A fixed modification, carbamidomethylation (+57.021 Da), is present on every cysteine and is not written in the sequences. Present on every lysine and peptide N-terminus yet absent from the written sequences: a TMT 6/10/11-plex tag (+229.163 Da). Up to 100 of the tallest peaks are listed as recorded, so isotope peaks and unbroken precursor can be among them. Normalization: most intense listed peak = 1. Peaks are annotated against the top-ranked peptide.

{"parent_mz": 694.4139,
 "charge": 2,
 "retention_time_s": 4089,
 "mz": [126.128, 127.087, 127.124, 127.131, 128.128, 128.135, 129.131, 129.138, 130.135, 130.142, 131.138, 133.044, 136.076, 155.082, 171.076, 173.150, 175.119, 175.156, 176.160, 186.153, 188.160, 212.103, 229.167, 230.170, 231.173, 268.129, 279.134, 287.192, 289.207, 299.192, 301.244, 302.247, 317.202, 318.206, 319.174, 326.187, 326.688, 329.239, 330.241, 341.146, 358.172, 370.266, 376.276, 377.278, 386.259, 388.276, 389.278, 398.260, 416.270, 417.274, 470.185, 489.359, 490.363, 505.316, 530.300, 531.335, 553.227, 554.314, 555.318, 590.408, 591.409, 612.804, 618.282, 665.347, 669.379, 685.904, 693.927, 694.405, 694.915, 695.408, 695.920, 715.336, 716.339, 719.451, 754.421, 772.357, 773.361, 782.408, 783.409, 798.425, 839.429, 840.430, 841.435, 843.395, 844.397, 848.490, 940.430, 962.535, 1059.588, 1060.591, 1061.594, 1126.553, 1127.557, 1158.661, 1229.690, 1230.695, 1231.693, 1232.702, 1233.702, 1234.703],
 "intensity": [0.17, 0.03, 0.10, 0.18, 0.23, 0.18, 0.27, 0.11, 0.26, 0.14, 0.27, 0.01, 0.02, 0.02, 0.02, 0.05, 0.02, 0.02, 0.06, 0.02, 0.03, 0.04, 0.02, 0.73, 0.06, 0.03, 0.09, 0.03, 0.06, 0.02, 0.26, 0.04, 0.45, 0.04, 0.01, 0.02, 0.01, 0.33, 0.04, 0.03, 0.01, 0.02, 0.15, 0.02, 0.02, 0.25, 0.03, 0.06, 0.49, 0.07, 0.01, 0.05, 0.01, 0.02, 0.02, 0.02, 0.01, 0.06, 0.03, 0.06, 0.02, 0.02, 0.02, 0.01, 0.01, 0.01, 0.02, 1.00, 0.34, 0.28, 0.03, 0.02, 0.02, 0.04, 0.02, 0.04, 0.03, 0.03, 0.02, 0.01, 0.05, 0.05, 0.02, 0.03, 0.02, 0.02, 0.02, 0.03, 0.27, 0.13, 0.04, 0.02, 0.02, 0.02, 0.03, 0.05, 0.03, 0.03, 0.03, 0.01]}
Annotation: 376.276 y1, 489.359 y2, 590.408 y3, 719.451 y4, 848.490 y5, 962.535 y6, 1059.588 y7, 530.300 y7 2+, 329.239 b1, 669.379 b4, 798.425 b5, 301.244 a1, 685.904 p-NH3 2+, 341.146 int(PNE), 470.185 int(PNEE), 230.170 tag ion, 126.128 reporter ion, 127.124 reporter ion, 127.131 reporter ion, 128.128 reporter ion, 128.135 reporter ion, 129.131 reporter ion, 129.138 reporter ion, 130.135 reporter ion, 130.142 reporter ion, 131.138 reporter ion, 231.173 tag ion isotope, 302.247 a1 isotope, 330.241 b1 isotope, 377.278 y1 isotope, 490.363 y2 isotope, 591.409 y3 isotope, 1060.591 y7 isotope, 1061.594 y7 2nd isotope
Candidate: VPNEETLK
Confidence: firm, 99%
Also possible: nothing close
PTMs: only the fixed ones
Chemical formula: C56[13C]8H108N12[15N]2O19
Calculated mass: 1386.8124 Da
Error: +0.6 ppm
Backbone bonds with an ion: 7 of 7
Residues the ladder does not order: none

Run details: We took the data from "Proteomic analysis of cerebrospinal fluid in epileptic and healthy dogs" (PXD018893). The sample derives from Canis lupus familiaris. Conditions of this sample: material: cerebrospinal fluid. Cleavage enzyme: trypsin. What were the spectra measured on? Q Exactive Plus.